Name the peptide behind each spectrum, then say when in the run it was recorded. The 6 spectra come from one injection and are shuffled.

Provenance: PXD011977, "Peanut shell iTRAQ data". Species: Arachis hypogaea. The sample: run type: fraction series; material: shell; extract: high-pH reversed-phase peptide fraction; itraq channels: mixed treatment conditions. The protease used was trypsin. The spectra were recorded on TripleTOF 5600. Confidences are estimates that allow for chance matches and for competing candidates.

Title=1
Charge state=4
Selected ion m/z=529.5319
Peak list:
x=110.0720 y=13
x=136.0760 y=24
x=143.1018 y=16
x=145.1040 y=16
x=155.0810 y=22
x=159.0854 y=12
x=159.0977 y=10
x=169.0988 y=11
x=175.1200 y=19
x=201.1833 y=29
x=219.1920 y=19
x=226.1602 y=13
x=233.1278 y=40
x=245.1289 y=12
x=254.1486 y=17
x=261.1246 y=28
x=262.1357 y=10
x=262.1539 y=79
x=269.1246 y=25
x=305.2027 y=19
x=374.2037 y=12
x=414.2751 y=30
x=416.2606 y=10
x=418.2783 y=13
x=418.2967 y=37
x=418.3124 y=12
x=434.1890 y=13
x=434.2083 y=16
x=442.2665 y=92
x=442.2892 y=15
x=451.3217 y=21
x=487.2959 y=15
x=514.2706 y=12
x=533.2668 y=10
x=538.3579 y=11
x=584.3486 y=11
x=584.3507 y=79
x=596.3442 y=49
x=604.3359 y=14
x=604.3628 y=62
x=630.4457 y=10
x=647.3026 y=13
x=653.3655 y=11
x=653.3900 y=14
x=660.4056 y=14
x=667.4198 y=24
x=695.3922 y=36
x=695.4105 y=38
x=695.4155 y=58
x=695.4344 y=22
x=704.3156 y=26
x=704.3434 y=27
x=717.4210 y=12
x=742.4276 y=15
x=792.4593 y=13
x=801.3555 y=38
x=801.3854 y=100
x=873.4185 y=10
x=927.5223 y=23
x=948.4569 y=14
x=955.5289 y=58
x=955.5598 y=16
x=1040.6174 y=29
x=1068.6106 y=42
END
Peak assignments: y1 +R = 175.1200, y2 +S = 262.1539, y4 +GD = 434.2083, y5 +V = 533.2668, y6 +N = 647.3026, y7 +G = 704.3434, y8 +P = 801.3854, y9 +F = 948.4569, b1 +[iTRAQ8plex]-H = 442.2665, b3 +PG = 596.3442, b4 +V = 695.4155, b5 +P = 792.4593, b6 +Y = 955.5289, b7 +I = 1068.6106, b8(2+) +V = 584.3486, b15(2+) = 927.5223, y2-NH3 = 245.1289, a1 = 414.2751, a4 = 667.4198, a7 = 1040.6174, int PG = 155.0810, int PY-CO = 233.1278, int PGV = 254.1486, int PY = 261.1246, int PGN = 269.1246, int PYI = 374.2037, int PGVPY = 514.2706, H immonium = 110.0720, Y immonium = 136.0760
Interpretation: [iTRAQ8plex]-HPGVPYIVFPGNVGDSR
Posterior probability: 99%
Probably co-isolated: [iTRAQ8plex]-LADLESAPAAVAR, 3+, precursor 529.97. Ions: y4 = 416.2606, y5 = 487.2959, y6 = 584.3507, b3 = 604.3628, y8 = 742.4276
tR = 27.9 min

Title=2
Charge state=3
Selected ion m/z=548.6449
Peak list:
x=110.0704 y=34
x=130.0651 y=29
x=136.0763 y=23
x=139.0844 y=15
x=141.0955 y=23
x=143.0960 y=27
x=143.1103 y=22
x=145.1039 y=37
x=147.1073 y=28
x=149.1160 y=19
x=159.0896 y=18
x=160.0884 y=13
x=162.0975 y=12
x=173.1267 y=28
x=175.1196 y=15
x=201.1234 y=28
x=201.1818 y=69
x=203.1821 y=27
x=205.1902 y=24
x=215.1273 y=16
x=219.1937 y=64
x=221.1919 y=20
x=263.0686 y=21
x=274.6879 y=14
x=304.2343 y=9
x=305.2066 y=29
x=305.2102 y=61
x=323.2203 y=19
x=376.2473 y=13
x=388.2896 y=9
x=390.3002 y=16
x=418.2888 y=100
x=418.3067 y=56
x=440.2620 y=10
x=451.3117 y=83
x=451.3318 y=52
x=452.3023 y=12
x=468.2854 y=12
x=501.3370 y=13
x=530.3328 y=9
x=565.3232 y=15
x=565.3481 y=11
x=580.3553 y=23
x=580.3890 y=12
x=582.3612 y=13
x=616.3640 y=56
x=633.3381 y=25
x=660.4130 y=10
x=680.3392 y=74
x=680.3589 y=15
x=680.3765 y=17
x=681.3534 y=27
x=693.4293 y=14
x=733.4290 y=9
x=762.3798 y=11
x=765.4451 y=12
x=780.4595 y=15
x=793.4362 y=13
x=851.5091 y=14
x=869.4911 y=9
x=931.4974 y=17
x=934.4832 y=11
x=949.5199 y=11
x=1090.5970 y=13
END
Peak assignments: y1 +K[iTRAQ8plex] = 451.3117, y2 +E = 580.3553, y3 +L = 693.4293, y4 +S = 780.4595, y5 +A = 851.5091, b1 +[iTRAQ8plex]-I = 418.2888, b2 +M[Oxidation] = 565.3232, b3 +D = 680.3589, b4 +I = 793.4362, a1 = 390.3002, a4 = 765.4451, intact tag = 305.2066
Interpretation: [iTRAQ8plex]-IM[Oxidation]DIASLEK[iTRAQ8plex]
Posterior probability: 99%
tR = 27.2 min

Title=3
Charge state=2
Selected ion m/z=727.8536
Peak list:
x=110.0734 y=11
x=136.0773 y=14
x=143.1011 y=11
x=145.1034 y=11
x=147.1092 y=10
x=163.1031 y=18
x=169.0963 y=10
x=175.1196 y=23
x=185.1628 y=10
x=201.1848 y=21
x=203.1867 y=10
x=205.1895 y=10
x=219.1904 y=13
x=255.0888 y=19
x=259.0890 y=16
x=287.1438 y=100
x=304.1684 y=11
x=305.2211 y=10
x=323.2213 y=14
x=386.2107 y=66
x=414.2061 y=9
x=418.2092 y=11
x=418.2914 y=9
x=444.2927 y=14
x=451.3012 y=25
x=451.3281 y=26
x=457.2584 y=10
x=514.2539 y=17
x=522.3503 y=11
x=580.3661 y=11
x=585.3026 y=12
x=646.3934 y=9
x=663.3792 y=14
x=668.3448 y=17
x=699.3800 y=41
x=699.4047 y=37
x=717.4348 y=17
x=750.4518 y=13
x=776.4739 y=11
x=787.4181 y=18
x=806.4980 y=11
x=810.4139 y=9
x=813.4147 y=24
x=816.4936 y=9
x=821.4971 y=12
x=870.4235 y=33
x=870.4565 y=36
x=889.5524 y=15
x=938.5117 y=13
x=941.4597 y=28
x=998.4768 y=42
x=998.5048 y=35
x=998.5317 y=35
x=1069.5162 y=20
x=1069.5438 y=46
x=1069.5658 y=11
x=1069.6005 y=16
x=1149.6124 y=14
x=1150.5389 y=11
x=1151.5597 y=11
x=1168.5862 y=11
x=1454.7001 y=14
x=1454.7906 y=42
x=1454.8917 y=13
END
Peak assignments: y1 +R = 175.1196, y2 +E = 304.1684, y3 +N = 418.2092, y6 +PAI = 699.3800, y7 +N = 813.4147, y8 +G = 870.4565, y9 +A = 941.4597, y10 +G = 998.5048, y11 +A = 1069.5438, y12 +V = 1168.5862, b2 +[Acetyl]-MI = 287.1438, b3 +V = 386.2107, b4 +A = 457.2584, b5 +G = 514.2539, b6 +A = 585.3026, b12 = 1151.5597
Interpretation: [Acetyl]-MIVAGAGNPAINER
Posterior probability: 99%
tR = 25.4 min

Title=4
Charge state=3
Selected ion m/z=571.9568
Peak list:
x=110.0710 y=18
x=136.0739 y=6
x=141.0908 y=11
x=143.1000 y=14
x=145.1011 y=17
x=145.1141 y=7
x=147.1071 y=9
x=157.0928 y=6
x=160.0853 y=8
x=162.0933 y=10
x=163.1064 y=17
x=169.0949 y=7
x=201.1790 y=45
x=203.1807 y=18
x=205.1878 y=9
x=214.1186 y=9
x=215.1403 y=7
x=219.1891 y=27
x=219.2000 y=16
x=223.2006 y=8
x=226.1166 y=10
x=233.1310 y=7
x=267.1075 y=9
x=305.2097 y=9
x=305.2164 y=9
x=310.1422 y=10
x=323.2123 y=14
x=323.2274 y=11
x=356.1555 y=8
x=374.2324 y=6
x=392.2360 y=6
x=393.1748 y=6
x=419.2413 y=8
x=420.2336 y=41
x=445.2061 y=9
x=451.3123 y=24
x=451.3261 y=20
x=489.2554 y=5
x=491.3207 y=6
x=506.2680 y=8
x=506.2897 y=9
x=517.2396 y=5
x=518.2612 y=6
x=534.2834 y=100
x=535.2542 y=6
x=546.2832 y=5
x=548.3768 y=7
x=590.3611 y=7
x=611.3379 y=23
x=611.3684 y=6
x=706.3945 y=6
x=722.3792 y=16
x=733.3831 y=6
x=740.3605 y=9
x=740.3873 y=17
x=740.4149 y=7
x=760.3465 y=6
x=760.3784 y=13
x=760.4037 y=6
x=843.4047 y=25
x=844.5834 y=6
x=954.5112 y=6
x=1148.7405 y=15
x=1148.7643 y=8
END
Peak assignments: y1 +K[iTRAQ8plex] = 451.3123, y2 +C[Carbamidomethyl] = 611.3379, y3 +E = 740.3873, y5 +TI = 954.5112, b1 +[iTRAQ8plex]-D = 420.2336, b2 +N = 534.2834, b4 +PE = 760.3784, y3-H2O = 722.3792, b2-NH3 = 517.2396, b5-H2O = 843.4047, a1 = 392.2360, a2 = 506.2897, intact tag = 305.2097
Interpretation: [iTRAQ8plex]-DNPETIEC[Carbamidomethyl]K[iTRAQ8plex]
Posterior probability: 99%
tR = 7.6 min

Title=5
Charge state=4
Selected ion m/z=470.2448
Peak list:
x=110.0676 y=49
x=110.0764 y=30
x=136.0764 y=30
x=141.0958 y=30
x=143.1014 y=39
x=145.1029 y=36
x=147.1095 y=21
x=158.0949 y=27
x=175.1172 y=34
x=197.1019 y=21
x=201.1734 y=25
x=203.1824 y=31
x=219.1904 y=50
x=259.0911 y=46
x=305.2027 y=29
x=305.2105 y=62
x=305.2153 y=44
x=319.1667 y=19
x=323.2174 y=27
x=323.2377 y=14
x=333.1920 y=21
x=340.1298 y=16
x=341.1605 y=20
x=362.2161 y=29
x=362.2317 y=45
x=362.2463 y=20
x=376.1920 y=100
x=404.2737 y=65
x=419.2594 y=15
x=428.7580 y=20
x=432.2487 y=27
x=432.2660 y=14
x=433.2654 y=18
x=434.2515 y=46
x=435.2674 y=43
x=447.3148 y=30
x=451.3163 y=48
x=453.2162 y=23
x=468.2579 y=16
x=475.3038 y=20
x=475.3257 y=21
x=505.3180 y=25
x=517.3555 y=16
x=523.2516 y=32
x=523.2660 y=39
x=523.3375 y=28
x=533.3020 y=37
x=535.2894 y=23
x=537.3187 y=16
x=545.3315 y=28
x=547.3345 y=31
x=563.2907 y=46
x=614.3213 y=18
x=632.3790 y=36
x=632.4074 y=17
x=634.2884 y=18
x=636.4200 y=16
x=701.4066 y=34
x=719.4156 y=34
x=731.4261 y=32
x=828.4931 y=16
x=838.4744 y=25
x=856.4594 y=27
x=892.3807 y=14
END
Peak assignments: y1 +R = 175.1172, y3 +SG = 319.1667, y4 +G = 376.1920, y5 +F = 523.2660, b1 +[iTRAQ8plex]-V = 404.2737, b2 +L = 517.3555, b3 +D = 632.3790, b4 +S = 719.4156, b5 +H = 856.4594, b8(2+) +IEE = 614.3213, y1-NH3 = 158.0949, y6-NH3 = 634.2884, y8-NH3 = 892.3807, b4-H2O = 701.4066, b5-H2O = 838.4744, H immonium = 110.0676, intact tag = 305.2105
Interpretation: [iTRAQ8plex]-VLDSHIEEQFGSGR
Posterior probability: 99%
tR = 21.1 min

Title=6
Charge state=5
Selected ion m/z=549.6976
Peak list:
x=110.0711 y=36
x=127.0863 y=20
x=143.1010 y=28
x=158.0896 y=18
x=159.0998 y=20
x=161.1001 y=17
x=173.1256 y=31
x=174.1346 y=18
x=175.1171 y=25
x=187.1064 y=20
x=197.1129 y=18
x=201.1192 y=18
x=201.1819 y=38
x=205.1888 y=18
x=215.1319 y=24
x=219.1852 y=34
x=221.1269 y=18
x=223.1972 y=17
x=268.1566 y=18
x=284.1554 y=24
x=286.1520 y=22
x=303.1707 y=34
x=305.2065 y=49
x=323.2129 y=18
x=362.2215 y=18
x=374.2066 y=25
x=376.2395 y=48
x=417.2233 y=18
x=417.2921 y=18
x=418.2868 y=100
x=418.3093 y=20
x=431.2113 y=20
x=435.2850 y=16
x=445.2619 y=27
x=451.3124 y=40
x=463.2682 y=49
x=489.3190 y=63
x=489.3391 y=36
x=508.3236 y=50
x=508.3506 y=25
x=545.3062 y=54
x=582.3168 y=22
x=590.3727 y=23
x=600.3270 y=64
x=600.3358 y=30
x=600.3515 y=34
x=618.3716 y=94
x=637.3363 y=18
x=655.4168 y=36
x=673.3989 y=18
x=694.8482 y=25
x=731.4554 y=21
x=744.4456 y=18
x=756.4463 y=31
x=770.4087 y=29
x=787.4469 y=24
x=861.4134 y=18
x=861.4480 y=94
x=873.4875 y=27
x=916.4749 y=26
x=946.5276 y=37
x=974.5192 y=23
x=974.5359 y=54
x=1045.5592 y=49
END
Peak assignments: y1 +K[iTRAQ8plex] = 451.3124, y2 +G = 508.3506, y3 +F = 655.4168, y4 +T = 756.4463, y5(2+) +L = 435.2850, b1 +[iTRAQ8plex]-A = 376.2395, b2 +S = 463.2682, b3 +H = 600.3358, b4(2+) +F = 374.2066, b5 +N = 861.4480, b5(2+) = 431.2113, b6 +I = 974.5359, b7 +A = 1045.5592, b9(2+) +LD = 637.3363, b10(2+) +D = 694.8482, b2-H2O = 445.2619, b3-H2O = 582.3168, a6 = 946.5276, H immonium = 110.0711, intact tag = 305.2065
Interpretation: [iTRAQ8plex]-ASHFNIALDDVSITSLTFGK[iTRAQ8plex]
Posterior probability: 99%
tR = 46.7 min